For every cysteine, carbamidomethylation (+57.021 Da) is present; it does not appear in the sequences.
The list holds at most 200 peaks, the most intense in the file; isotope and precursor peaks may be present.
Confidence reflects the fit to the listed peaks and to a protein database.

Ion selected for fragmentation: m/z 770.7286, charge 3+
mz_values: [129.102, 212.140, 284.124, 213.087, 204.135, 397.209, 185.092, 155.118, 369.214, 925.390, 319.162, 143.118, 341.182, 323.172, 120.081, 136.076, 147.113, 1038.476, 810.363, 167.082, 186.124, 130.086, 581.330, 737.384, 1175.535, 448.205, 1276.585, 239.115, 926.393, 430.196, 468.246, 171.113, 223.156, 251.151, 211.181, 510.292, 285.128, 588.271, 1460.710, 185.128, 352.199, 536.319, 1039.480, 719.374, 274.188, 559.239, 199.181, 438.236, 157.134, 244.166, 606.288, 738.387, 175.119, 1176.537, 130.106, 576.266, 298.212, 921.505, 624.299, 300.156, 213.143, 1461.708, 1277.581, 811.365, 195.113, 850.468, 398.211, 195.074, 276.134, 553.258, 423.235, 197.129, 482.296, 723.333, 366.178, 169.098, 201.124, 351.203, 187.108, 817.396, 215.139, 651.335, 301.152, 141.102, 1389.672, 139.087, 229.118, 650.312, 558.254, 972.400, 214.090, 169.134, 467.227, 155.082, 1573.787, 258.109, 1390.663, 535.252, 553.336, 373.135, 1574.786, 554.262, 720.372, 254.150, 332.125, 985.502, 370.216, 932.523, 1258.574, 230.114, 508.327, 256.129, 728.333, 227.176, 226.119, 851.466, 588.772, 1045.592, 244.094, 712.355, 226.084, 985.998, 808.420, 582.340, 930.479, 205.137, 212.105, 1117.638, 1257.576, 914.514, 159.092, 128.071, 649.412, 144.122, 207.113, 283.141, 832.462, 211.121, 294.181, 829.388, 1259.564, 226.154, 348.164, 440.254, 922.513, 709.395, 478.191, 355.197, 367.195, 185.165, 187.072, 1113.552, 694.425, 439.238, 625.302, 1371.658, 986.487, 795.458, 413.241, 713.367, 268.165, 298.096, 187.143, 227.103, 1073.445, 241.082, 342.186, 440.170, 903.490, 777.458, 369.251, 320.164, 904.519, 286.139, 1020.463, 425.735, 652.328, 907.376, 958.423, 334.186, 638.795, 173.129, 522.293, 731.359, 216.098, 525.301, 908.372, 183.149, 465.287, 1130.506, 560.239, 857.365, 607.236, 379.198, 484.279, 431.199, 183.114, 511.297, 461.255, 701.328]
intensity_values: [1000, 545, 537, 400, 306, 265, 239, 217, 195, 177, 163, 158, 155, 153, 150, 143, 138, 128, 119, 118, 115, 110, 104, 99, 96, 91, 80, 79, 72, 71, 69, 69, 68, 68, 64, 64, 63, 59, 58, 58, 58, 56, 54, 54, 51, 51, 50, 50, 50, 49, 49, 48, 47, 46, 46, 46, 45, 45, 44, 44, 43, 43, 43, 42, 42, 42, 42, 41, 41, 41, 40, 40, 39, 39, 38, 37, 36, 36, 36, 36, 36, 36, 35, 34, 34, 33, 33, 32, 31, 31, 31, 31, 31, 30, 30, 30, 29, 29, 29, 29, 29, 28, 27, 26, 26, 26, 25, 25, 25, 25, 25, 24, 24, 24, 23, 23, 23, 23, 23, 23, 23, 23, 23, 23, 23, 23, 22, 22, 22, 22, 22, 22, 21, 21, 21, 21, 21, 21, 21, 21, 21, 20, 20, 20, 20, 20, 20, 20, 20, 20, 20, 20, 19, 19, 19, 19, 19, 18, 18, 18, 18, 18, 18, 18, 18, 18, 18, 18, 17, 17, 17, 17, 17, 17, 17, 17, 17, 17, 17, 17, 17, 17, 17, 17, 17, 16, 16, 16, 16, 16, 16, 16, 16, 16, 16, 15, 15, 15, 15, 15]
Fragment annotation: y_1 +K 147.113, y_2 +G 204.135, y_3 +D 319.162, y_4 +E 448.205, y_5 +Q 576.266, y_6 +F 723.333, y_7 +S 810.363, y_8 +D 925.390, y_9 +I 1038.476, y_10 +H 1175.535, y_10 2+ 588.271, y_11 +T 1276.585, y_11 2+ 638.795, y_12 +L 1389.672, y_13 +A 1460.710, y_14 +I 1573.787, y_18 2+ 985.502, b_2 +(+26)-EG 213.087, b_3 +K 341.182, b_4 +P 438.236, b_5 +D 553.258, b_6 +A 624.299, b_7 +I 737.384, b_8 +I 850.468, b_8 2+ 425.735, b_9 +A 921.505, b_9 2+ 461.255, y_1-H2O 129.102, y_1-NH3 130.086, y_2-H2O 186.124, y_2-NH3 187.108, y_3-H2O 301.152, y_4-H2O 430.196, y_5-H2O 558.254, y_5-NH3 559.239, y_8-H2O 907.376, y_9-H2O 1020.463, y_11-H2O 1258.574, y_12-H2O 1371.658, b_2-H2O 195.074, b_3-H2O 323.172, b_5-H2O 535.252, b_6-H2O 606.288, b_7-H2O 719.374, b_8-H2O 832.462, b_9-H2O 903.490, a_1 128.071, a_2 185.092, PDA internal 284.124, AII internal 298.212, DAI internal 300.156, LTH-H2O internal 334.186, LTH internal 352.199, HID internal 366.178, AIIA internal 369.251, QED internal 373.135, PDAI internal 397.209, DAII internal 413.241, ALTH internal 423.235, THID internal 467.227, DSFQ internal 478.191, PDAII internal 510.292, PDAIIA internal 581.330, imm F 120.081, y_1-H2O 13C 130.106, y_2 13C 205.137, b_2 13C 214.090, PDA internal 13C 285.128, y_3 13C 320.164, b_3 13C 342.186, PDAI internal 13C 398.211, y_4-H2O 13C 431.199, b_4 13C 439.238, PDAII internal 13C 511.297, b_5 13C 554.262, y_5-NH3 13C 560.239, y_10 2+ 13C 588.772, b_6 13C 625.302, b_7-H2O 13C 720.372, b_7 13C 738.387, y_7 13C 811.365, b_8 13C 851.466, y_8-H2O 13C 908.372, b_9 13C 922.513, y_8 13C 926.393, y_18 2+ 13C 985.998, y_9 13C 1039.480, y_10 13C 1176.537, y_11 13C 1277.581, y_12 13C 1390.663, y_13 13C 1461.708, y_14 13C 1574.786
Leading candidate: (+26)-EGKPDAIIALTHIDSFQEDGK
Posterior probability: 0.90
Intensity explained: 62%
Cleavages seen: 19 of 20
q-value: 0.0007
Source protein: 5'-nucleotidase family protein (TDE_2257, Q73KG1)
Organism: Treponema denticola

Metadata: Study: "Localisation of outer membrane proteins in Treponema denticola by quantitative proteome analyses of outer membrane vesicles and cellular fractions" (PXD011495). The analysed material came from Treponema denticola ATCC 35405. Recorded for this sample: strain: ATCC 35405. Peptides were produced with trypsin as the protease. Measured on Q Exactive (HCD).